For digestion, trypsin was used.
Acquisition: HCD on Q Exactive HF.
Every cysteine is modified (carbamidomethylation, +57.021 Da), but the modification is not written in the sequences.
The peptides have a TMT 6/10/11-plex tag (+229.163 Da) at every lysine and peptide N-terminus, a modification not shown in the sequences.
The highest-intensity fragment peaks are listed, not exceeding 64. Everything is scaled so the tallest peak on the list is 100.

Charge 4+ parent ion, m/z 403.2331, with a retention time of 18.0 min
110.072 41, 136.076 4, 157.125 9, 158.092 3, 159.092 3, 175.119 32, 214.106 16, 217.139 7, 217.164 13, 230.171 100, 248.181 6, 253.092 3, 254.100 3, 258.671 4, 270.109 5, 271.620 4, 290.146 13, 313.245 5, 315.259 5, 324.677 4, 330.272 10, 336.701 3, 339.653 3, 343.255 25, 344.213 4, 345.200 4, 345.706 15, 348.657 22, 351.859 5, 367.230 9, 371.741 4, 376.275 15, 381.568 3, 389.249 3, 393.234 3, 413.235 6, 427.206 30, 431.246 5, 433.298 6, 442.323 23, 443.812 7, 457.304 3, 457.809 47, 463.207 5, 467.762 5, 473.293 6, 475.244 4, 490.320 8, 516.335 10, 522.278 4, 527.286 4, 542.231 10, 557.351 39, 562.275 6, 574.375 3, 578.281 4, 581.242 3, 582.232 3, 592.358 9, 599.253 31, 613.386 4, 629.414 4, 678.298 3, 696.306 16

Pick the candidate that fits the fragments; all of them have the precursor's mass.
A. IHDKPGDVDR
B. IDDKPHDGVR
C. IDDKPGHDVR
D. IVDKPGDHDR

The answer is D, IVDKPGDHDR. Series b and y, matched ions: 3 for A, 2 for B, 2 for C and 16 for D.

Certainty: very high, 99%
What each peak is: y(1)+ at 175.119, y(2)+ at 290.146, y(3)+ at 427.206, y(3)++ at 214.106, y(4)+ at 542.231, y(4)++ at 271.620, y(5)+ at 599.253, y(6)+ at 696.306, y(6)++ at 348.657, y(7)++ at 527.286, y(7)+++ at 351.859, b(1)+ at 343.255, b(2)+ at 442.323, b(3)+ at 557.351, b(4)++ at 457.809, b(7)++ at 592.358, y(1)-NH3+ at 158.092, y(5)-H2O+ at 581.242, y(5)-NH3+ at 582.232, y(6)-H2O+ at 678.298, y(6)-H2O++ at 339.653, a(1)+ at 315.259, DH internal at 253.092, PGD internal at 270.109, DK internal at 473.293, H immonium at 110.072, cleaved tag at 230.171